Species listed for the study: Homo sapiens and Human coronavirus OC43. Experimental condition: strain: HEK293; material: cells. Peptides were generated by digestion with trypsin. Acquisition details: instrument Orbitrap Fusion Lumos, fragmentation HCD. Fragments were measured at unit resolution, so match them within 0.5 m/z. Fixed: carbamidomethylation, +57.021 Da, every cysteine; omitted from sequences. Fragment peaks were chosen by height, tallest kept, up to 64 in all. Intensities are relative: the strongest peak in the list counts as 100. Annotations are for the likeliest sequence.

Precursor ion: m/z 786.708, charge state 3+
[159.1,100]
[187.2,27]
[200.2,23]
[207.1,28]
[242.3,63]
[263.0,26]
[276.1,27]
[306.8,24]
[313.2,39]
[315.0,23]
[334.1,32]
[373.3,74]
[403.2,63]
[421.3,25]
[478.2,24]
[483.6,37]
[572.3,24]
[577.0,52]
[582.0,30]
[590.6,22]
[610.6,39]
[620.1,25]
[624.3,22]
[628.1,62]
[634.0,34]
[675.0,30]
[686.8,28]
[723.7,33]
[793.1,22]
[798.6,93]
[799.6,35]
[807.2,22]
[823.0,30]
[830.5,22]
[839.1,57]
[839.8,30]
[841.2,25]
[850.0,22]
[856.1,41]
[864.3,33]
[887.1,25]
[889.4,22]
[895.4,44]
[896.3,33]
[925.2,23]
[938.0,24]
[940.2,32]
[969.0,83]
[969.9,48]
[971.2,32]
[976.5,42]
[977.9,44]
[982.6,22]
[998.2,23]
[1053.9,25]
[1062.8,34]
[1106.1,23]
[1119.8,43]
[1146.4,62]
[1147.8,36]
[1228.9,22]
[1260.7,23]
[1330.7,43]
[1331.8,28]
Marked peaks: y_2 at 276.1, y_3 at 373.3, y_3++ at 187.2, y_9 at 982.6, y_13++ at 723.7, y_15++ at 839.1, y_16++ at 895.4, y_17++ at 969.0, b_3 at 421.3, b_10++ at 620.1, b_15++ at 889.4, b_3-H2O at 403.2, a_2 at 207.1, Imm-W at 159.1
Candidate: FSWFIDDVEVHTAQTHAPEK with an M+1 precursor
Estimated confidence: strong
Modifications: none | Matched intensity: 27% | Neutral mass: 2357.102 Da (M+1 peak) | Order taken from the database: F1-W3, V8-V10, T12-T15, H16-A17, E19-K20